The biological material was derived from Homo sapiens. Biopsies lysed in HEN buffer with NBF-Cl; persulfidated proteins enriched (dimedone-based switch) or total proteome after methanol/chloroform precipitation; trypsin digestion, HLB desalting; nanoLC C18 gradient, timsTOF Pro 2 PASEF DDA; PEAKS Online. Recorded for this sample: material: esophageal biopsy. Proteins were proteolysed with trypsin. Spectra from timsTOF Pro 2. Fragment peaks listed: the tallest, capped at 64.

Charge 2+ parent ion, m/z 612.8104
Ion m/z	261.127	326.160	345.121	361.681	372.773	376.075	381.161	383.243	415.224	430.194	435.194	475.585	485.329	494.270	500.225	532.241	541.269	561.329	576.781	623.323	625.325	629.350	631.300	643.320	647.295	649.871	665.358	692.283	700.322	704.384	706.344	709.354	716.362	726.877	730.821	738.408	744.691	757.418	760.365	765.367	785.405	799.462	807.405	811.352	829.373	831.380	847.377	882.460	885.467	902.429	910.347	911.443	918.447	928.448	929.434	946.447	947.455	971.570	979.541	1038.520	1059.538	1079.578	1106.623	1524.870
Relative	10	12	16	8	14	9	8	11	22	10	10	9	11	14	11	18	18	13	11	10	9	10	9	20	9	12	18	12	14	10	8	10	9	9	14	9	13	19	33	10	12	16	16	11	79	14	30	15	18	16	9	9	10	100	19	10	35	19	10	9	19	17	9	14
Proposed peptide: M(+15.99)LSSPVESVLF
Probability correct: 0.99
Elemental formula: C55H89N11O18S; Calculated monoisotopic mass: 1223.6108 Da; Precursor error: -3.7 ppm; Matched intensity: 33%; Backbone bonds with an ion: 8 of 10; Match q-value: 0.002; Protein match: Junction plakoglobin (JUP, P14923); Species: Homo sapiens; Precursor neutral mass: 1223.606 Da; Residues whose order the peaks leave open: M1-L2
Labelled peaks: 928.45 b9-H2O; 829.37 b8-H2O; 760.37 b7; 847.38 b8; 1059.54 b10; 532.24 b5; 882.46 b9-CH4SO; 946.45 b9; 435.19 b4; 261.13 b2; 631.30 b6